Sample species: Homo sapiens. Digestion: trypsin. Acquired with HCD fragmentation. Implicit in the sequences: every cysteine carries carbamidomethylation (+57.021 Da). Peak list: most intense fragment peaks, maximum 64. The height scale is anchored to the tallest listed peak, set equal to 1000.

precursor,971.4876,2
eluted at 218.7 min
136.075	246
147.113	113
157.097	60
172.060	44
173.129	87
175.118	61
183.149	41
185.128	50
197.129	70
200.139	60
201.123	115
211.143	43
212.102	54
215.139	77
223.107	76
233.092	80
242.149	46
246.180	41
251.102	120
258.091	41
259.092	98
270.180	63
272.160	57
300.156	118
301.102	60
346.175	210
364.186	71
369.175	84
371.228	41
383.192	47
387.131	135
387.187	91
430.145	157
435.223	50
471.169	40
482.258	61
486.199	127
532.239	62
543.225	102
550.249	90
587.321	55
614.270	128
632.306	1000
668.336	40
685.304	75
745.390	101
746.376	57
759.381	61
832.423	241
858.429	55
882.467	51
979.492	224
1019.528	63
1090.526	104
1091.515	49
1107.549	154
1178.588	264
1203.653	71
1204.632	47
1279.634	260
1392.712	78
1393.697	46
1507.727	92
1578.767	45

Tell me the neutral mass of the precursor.
1940.961 Da, i.e. (m/z − 1.00728) × 2.

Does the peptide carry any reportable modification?
No reportable modification.

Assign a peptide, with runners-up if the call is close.
YSLADLTAQFSLPCEVK (confidence 0.99)

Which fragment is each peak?
imm. Y 136.075
y1 147.113
internal SL-CO 173.129
internal LP-CO 183.149
internal LA 185.128
internal LT-H2O 197.129
internal SL 201.123
internal LP 211.143
internal LT 215.139
a2 223.107
b2-H2O 233.092
y2 246.180
b2 251.102
internal PC 258.091
internal SLA 272.160
internal LAD 300.156
b3-H2O 346.175
b3 364.186
internal PCE 387.131
internal SLAD 387.187
b4 435.223
internal PCEV 486.199
b5-H2O 532.239
b5 550.249
y5 632.306
y6 745.390
b7-H2O 746.376
y7 832.423
y8 979.492
y9-NH3 1090.526
y9 1107.549
y10 1178.588
y11 1279.634
y12 1392.712
y14 1578.767

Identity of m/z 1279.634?
The annotation at m/z 1279.634 is y11, which stands for the last 11 residues (TAQFSLPCEVK), charge 1+.